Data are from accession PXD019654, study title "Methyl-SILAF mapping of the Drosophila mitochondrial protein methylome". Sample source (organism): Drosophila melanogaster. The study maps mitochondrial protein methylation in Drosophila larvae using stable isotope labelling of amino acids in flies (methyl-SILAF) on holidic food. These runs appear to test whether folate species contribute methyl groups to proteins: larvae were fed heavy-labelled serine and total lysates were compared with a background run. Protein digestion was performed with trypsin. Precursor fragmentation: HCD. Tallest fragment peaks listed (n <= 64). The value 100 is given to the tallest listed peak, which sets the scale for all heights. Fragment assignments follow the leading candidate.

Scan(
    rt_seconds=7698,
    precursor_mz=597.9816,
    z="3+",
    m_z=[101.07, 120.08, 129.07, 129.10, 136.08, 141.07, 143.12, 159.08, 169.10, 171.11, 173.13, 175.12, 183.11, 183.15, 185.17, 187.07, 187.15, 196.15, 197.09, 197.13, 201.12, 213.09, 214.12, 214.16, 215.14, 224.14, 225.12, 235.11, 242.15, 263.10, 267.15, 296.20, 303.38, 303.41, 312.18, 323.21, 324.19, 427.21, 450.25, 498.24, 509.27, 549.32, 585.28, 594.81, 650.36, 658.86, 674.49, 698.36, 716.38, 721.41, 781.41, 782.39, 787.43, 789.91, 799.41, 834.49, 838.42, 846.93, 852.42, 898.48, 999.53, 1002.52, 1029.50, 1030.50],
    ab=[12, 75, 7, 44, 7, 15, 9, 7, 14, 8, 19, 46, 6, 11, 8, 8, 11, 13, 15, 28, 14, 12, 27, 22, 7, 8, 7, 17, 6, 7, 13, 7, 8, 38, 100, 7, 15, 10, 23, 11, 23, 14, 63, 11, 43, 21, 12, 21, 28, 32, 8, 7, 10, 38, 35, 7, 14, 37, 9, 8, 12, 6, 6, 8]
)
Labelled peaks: -
Likeliest peptide: none found
Measured neutral mass: 1790.923 Da